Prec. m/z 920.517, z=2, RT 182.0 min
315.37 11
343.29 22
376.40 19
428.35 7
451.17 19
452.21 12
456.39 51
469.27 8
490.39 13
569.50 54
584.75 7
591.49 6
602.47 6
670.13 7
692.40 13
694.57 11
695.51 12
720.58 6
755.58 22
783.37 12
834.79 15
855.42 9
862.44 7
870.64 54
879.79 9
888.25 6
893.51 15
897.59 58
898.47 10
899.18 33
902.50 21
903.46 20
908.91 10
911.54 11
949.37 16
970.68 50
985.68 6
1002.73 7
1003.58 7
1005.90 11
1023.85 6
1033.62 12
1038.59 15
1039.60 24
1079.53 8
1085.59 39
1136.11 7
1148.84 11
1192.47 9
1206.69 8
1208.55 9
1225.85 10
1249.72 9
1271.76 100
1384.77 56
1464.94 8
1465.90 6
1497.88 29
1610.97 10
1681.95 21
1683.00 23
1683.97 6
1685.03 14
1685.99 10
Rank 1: (tmt)-LIIWDS(fo)YTTNK(tmt) (prob. 90%)
Mods: a TMT 6/10/11-plex tag on the N-terminus, formylation on S6 and a TMT 6/10/11-plex tag on K11
Elemental formula: C80[13C]8H136N16[15N]2O24
Bond coverage: 10 of 10
Residues the ladder does not order: none
Ions assigned: 376.40 is y_1; 490.39 is y_2; 591.49 is y_3; 692.40 is y_4; 855.42 is y_5; 970.68 is y_6; 1085.59 is y_7; 1271.76 is y_8; 1384.77 is y_9; 1497.88 is y_10; 343.29 is b_1; 456.39 is b_2; 569.50 is b_3; 755.58 is b_4; 870.64 is b_5; 985.68 is b_6; 1249.72 is b_8; 1464.94 is b_10; 315.37 is a_1; 911.54 is precursor-H2O++; 1465.90 is b_10 13C

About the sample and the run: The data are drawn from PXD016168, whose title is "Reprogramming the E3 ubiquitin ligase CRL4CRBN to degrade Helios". Origin (species): Homo sapiens. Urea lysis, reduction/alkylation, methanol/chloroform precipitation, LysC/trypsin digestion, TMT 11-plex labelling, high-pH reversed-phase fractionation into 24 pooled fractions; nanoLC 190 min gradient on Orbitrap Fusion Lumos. Sample details: run type: fraction series; strain: Jurkat; material: cells; health: T-cell acute lymphoblastic leukemia cell line; time: 4 hours; tmt channels: vehicle (DMSO) x3, ALV1 1 µM, ALV2 1 µM; fraction: 17. Proteins were cut into peptides with trypsin. Acquired on Orbitrap Fusion Lumos with CID. MS2 resolution: low (0.5 m/z tolerance).